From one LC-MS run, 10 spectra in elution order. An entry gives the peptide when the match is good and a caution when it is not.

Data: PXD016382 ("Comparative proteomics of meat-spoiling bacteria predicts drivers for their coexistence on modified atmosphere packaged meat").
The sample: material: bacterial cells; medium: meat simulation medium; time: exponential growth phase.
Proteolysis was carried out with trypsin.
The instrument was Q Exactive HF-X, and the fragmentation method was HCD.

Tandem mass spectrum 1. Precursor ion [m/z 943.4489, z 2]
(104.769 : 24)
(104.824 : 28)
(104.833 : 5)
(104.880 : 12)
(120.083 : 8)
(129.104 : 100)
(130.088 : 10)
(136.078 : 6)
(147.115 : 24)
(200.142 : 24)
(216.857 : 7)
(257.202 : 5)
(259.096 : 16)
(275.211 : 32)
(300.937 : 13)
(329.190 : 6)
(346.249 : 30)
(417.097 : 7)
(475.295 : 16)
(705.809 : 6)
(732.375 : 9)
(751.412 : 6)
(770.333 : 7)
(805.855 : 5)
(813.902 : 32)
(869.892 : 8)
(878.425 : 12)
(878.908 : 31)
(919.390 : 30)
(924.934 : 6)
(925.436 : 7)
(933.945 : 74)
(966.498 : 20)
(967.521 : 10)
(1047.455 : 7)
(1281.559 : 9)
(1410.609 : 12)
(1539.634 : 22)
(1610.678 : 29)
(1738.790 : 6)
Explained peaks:
120.08  immonium F
129.10  y1-18
130.09  y1-17
136.08  immonium Y
147.12  y1
200.14  internal AK
257.20  y2-18
259.10  b2
275.21  y2
346.25  y3
475.30  y4
705.81  b12^2+
732.38  y13^2+
751.41  y6
813.90  y14^2+
869.89  b15^2+
878.43  y15^2+
919.39  b7
933.95  parent-18^2+
966.50  y9
1047.46  b9
1281.56  b11
1410.61  b12
1539.63  b13
1610.68  b14
1738.79  b15
Suggested sequence: EEYPREDGASFEEAKK selected as M+1
Confidence in the match: firm, 99%
Alternative assignments: none
Mods: none
Formula: C81H121N21O31
Theoretical neutral mass: 1883.8537 Da

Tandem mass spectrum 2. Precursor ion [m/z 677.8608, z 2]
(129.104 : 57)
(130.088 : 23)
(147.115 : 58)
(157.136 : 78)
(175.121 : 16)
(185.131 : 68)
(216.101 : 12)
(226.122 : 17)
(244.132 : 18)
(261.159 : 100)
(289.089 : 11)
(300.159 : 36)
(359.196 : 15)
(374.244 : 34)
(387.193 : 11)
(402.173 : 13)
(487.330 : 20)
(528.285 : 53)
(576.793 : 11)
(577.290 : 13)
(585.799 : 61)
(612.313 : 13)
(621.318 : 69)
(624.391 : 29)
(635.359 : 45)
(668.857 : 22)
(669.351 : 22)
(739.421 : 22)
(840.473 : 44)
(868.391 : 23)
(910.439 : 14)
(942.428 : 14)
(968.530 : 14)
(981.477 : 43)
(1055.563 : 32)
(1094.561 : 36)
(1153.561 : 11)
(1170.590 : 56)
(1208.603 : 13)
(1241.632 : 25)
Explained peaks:
129.10  y1-18
130.09  y1-17
147.12  y1
157.14  a2
185.13  b2
216.10  internal SQ
244.13  y2-17
261.16  y2
300.16  b3
359.20  a4
374.24  y3
387.19  b4
487.33  y4
528.29  y9^2+
576.79  y10-18^2+
577.29  y10-17^2+
585.80  y10^2+
612.31  y11-18^2+
621.32  y11^2+
624.39  y5
668.86  parent-18^2+
669.35  parent-17^2+
739.42  y6
840.47  y7
868.39  b8
968.53  y8
981.48  b9
1055.56  y9
1094.56  b10
1153.56  y10-17
1170.59  y10
1208.60  b11
1241.63  y11
Suggested sequence: IADSQTDHLINK
Confidence in the match: firm, 99%
Alternative assignments: none
Mods: none
Formula: C57H95N17O21
Theoretical neutral mass: 1353.6888 Da

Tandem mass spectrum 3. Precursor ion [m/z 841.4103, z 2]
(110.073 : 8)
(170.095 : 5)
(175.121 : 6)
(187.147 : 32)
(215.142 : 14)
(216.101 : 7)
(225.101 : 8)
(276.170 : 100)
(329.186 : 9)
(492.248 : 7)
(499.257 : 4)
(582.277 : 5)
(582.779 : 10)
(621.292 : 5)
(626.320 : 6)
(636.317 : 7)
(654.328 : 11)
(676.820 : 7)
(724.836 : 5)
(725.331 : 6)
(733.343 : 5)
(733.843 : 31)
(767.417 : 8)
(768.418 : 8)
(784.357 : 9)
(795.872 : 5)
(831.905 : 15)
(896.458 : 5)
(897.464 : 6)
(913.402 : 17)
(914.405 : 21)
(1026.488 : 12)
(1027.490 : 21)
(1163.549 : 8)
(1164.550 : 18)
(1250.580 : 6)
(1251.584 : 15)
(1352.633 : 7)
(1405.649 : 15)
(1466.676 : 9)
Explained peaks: no ion series assigned
Suggested sequence: not identified

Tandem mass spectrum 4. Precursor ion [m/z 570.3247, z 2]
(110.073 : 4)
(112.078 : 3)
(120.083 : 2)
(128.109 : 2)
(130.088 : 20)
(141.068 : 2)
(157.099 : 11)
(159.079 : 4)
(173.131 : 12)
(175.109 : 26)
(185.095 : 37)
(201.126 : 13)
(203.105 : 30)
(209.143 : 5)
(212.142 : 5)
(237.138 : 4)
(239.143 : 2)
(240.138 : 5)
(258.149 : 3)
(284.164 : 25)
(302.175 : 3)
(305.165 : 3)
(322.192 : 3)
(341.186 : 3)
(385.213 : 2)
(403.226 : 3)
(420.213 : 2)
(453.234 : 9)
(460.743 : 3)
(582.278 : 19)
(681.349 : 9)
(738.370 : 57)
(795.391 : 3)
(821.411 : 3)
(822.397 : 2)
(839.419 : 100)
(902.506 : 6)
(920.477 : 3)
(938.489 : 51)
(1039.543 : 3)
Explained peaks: no ion series assigned
Suggested sequence: no peptide assigned

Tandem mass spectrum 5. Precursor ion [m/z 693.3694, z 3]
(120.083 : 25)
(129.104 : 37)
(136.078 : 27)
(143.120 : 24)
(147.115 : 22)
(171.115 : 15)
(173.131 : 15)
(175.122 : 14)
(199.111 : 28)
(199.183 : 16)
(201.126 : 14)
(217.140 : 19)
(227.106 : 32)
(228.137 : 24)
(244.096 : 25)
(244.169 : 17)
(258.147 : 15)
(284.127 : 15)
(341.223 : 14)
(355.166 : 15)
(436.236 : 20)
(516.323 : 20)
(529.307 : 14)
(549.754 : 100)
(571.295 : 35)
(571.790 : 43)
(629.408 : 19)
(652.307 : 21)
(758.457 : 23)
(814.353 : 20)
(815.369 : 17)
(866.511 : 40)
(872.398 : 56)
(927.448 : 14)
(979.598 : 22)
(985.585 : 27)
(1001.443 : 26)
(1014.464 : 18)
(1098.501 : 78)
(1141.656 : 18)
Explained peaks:
120.08  immonium F
136.08  immonium Y
143.12  internal GI-28
171.12  internal GI
175.12  y1
199.11  internal EP-28
227.11  internal EP
258.15  internal KE
284.13  internal PEG
436.24  y3
549.75  y9^2+
652.31  y5
815.37  y6
866.51  b8
872.40  y7
979.60  b9
1001.44  y8
1098.50  y9
Suggested sequence: IKEPVIEGIPEGYTDNFR selected as M+1
Confidence in the match: good, 90%
Alternative assignments: none
Mods: none
Formula: C94H145N23O30
Theoretical neutral mass: 2076.0528 Da

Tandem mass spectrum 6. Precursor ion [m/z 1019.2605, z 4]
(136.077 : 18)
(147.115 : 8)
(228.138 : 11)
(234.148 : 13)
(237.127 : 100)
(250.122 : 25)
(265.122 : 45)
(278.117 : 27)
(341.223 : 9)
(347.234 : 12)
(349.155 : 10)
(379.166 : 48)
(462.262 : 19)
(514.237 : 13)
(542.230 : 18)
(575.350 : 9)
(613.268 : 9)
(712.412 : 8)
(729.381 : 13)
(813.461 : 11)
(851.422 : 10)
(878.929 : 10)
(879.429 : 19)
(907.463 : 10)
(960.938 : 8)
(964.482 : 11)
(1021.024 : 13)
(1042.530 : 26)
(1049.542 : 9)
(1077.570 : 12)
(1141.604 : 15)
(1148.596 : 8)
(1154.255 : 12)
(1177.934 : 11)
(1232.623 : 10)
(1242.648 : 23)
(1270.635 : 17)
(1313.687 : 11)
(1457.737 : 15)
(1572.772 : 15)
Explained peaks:
136.08  immonium Y
147.12  y1
228.14  internal LN
234.15  y2
237.13  a2
250.12  internal YN-28
265.12  b2
278.12  internal YN
341.22  internal ILN
347.23  y3
349.16  internal NYA
379.17  b3
462.26  y4
514.24  a4
542.23  b4
575.35  y5
613.27  b5
712.41  y6
729.38  y14^2+
813.46  y7
907.46  y17^2+
964.48  y18^2+
1021.02  y19^2+
1042.53  y9
1049.54  y29^3+
1077.57  y20^2+
1141.60  y10
1154.26  y32^3+
1177.93  y33^3+
1232.62  y23-17^2+
1242.65  y11
1313.69  y12
1457.74  y14
1572.77  y15
Suggested sequence: TYNYADQATDAIQHNNVILNLQDGSATVNDTHIDLSK selected as M+1
Confidence in the match: tentative, 60%
Alternative assignments: TYNYADQATDAIQHN[Deamidated]NVILNLQDGSATVNDTHIDLSK (speculative, 15%); TYNYADQATDAIQHNN[Deamidated]VILNLQDGSATVNDTHIDLSK (speculative, 10%)

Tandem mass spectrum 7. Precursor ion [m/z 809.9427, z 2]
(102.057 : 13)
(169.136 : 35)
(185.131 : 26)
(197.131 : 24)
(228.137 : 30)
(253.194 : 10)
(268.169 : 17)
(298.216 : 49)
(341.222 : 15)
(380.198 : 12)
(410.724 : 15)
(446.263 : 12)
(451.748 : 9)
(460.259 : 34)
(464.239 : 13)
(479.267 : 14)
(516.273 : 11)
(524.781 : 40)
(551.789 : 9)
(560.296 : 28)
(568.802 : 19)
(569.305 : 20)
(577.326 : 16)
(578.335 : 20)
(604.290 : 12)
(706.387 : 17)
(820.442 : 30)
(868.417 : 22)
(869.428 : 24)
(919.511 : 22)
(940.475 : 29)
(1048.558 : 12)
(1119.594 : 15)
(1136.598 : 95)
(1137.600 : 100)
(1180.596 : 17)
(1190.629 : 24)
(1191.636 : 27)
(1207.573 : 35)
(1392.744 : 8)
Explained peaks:
185.13  b2
298.22  b3
604.29  y10^2+
868.42  y7
1207.57  y10
Suggested sequence: LALLPNQPGC[Carbamidomethyl]YLMK selected as M+1
Confidence in the match: fair, 75%
Alternative assignments: none

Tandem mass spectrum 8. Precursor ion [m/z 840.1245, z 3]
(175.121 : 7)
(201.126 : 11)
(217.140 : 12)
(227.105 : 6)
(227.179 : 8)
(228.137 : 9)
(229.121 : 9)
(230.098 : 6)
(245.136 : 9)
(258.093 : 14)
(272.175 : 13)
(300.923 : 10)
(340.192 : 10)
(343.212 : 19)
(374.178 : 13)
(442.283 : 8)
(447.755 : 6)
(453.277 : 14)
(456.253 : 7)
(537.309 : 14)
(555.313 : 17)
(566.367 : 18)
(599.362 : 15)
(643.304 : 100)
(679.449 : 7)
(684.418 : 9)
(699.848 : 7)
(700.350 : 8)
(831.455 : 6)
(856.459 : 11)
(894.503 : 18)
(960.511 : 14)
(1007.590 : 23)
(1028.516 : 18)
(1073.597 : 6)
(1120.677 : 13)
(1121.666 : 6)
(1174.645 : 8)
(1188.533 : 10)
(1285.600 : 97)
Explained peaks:
175.12  y1
201.13  a2
227.11  internal PE
227.18  internal LI
228.14  internal LN
229.12  b2
230.10  internal PC[Carbamidomethyl]-28
258.09  internal PC[Carbamidomethyl]
272.18  y2
340.19  internal PEL
343.21  y3
442.28  y4
453.28  internal PELI
456.25  b4
537.31  b5-18
643.30  y12^2+
679.45  internal PELILI
684.42  y6
699.85  y13^2+
700.35  y13^2+ 13C
856.46  y8
894.50  b8
1007.59  b9
1028.52  y10
1120.68  b10
1285.60  y12
Suggested sequence: EVLNVPELILIPC[Carbamidomethyl]GN[Deamidated]GDEIVAPR
Confidence in the match: good, 95%
Alternative assignments: none
Mods: carbamidomethylation on C13 and deamidation on N15
Formula: C111H184N28O36S
Theoretical neutral mass: 2517.3149 Da

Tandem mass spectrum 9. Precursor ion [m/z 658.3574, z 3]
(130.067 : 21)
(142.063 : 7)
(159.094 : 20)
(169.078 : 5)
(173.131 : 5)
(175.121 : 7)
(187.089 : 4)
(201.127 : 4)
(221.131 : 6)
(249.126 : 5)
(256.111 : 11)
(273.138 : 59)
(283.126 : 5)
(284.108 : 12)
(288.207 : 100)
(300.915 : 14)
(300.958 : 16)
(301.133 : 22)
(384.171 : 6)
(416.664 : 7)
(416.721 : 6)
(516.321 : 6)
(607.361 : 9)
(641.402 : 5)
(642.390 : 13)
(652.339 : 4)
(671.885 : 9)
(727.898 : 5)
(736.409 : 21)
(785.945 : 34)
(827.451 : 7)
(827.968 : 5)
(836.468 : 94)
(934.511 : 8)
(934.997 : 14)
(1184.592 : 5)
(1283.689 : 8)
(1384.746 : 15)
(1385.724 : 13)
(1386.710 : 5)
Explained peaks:
159.09  immonium W
173.13  internal TV-28
175.12  y1
201.13  internal TV
273.14  a2
283.13  b2-18
284.11  b2-17
288.21  y2
301.13  b2
384.17  b3-18
516.32  y4
607.36  y9^2+
671.89  y10^2+
727.90  y11-17^2+
736.41  y11^2+
785.95  y12^2+
836.47  y13^2+
Suggested sequence: NWTVEELREWLLDLR selected as M+1
Confidence in the match: firm, 99%
Alternative assignments: none
Mods: none
Formula: C90H138N24O26
Theoretical neutral mass: 1971.0214 Da

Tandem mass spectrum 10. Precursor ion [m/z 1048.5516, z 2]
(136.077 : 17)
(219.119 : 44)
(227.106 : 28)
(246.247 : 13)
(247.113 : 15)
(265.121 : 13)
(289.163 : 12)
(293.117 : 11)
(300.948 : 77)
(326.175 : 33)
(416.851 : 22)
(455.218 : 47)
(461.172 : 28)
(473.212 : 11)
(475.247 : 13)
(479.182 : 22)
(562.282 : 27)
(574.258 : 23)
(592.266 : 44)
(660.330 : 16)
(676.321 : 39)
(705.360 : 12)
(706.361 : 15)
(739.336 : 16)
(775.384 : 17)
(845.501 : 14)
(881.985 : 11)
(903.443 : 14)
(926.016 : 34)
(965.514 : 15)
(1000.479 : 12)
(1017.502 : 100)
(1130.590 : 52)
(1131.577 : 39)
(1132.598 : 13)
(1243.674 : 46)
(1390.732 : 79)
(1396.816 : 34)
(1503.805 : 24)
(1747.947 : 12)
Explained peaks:
136.08  immonium Y
265.12  a2
289.16  y2
293.12  b2
461.17  b4-18
475.25  y3
479.18  b4
562.28  y4
574.26  b5-18
592.27  b5
676.32  y5
705.36  b6
706.36  b6 13C
775.38  y6
903.44  y7
965.51  b8
1000.48  y8-17
1017.50  y8
1130.59  y9
1243.67  y10
1390.73  y11
1503.81  y12
Suggested sequence: EYADLIFLINQVNSWNR selected as M+1
Confidence in the match: firm, 99%
Alternative assignments: none
Mods: none
Formula: C96H143N25O28
Theoretical neutral mass: 2094.0534 Da